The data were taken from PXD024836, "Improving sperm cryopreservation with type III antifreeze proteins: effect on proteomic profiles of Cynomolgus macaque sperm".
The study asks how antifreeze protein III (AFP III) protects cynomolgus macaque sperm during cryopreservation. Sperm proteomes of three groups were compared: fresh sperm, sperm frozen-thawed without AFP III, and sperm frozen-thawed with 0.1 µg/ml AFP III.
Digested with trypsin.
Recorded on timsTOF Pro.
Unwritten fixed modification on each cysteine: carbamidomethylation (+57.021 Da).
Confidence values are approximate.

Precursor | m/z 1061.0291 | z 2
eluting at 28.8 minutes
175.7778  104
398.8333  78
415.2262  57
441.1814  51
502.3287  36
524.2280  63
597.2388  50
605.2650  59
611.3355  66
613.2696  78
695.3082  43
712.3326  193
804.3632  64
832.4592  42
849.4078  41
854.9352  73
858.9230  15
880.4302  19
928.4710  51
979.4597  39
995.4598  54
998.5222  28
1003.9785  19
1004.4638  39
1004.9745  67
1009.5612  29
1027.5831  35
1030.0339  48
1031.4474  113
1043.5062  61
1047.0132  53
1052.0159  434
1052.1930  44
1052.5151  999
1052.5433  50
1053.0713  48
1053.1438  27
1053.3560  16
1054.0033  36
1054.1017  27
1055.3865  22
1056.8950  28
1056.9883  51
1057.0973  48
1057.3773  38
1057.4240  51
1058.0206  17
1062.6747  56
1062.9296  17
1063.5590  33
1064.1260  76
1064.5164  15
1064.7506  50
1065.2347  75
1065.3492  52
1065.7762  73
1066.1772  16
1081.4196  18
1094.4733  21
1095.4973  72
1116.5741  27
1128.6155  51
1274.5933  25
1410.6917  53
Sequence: QHFEAVHSGTPVTNNLLEK
Chance of being right: 55%
Next best: none in contention
Annotation:
502.3287,y4
524.2280,b4-H2O
613.2696,b5
695.3082,b6-NH3
712.3326,b6
849.4078,b7
854.9352,y16²⁺
928.4710,y17²⁺
979.4597,b18-NH3²⁺
1009.5612,y9-H2O
1027.5831,y9
1052.0159,parent-H2O²⁺
1052.5151,parent-NH3²⁺
1094.4733,b10
1128.6155,y10